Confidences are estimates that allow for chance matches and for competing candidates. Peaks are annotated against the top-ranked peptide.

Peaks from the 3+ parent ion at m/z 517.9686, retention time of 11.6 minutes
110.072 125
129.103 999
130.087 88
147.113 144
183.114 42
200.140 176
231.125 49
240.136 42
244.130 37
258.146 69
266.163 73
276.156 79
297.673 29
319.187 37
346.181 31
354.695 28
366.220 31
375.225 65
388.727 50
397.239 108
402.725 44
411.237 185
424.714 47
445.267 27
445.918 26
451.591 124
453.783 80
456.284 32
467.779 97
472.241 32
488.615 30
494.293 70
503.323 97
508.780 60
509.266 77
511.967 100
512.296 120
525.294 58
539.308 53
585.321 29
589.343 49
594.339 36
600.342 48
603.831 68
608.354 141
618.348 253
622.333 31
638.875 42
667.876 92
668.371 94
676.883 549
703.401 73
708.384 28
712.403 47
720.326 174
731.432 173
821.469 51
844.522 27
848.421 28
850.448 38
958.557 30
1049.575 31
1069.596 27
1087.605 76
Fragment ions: 110.07 is immonium H, 129.10 is y_1-H2O+, 130.09 is y_1-NH3+, 147.11 is y_1+, 183.11 is b_2-NH3+, 200.14 is b_2+, 244.13 is internal DK, 258.15 is y_2-H2O+, 266.16 is internal KH, 276.16 is y_2+, 297.67 is b_5++, 319.19 is b_3-H2O+, 346.18 is b_6-NH3++, 354.70 is b_6++, 366.22 is y_6++, 375.23 is y_3+, 402.73 is b_7-NH3++, 411.24 is b_7++, 451.59 is y_11+++, 456.28 is internal LDKV, 467.78 is b_8++, 472.24 is internal DKVE, 494.29 is y_12+++, 503.32 is y_4+, 511.97 is precursor-H2O+++, 512.30 is precursor-NH3+++, 525.29 is b_9++, 589.34 is b_10++, 594.34 is b_5+, 600.34 is y_5-H2O+, 608.35 is y_10++, 618.35 is y_5+, 638.88 is b_11++, 667.88 is y_11-H2O++, 668.37 is y_11-NH3++, 676.88 is y_11++, 703.40 is b_12++, 708.38 is b_6+, 731.43 is y_6+, 821.47 is b_7+, 844.52 is y_7+, 958.56 is y_8+, 1049.58 is b_9+, 1069.60 is y_9-H2O+, 1087.61 is y_9+
Peptide candidates:
1. AKHKENLLDKVEK [99%]
Mods: none
Chemical formula: C68H118N20O21
Calculated mass: 1550.8780 Da
Intensity explained: 82%
Bonds covered: 12 of 12
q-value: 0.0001
Protein: Ferredoxin (SAMN02745219_02238, A0A1M6I7X9)
Protein positions: 12-24
Observed mass: 1550.884 Da

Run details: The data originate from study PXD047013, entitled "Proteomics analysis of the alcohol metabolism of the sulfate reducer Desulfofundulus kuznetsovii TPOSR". The sample material stems from Desulfofundulus sp. TPOSR. The proteins underwent trypsin digestion. For these measurements the instrument was Orbitrap Exploris 480 and fragmentation was done by HCD.